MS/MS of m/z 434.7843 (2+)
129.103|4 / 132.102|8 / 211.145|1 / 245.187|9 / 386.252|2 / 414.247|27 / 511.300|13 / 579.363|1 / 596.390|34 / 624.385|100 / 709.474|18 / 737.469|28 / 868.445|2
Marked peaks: 132.10 y1, 245.19 y2, 414.25 b4, 511.30 b5, 624.39 b6, 737.47 b7, 386.25 a4, 596.39 a6, 709.47 a7, 211.15 int LP
ID: RSGLPLLL, unlikely; else RGSLPLLL, unlikely; else KERPIIL, unlikely; else LRGSPLIL, unlikely
Measured neutral mass: 867.554 Da

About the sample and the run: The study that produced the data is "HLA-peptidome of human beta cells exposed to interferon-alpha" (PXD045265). The origin of the sample is Homo sapiens. The peptides went into the measurement without being digested by a protease. These spectra were measured on Q Exactive HF.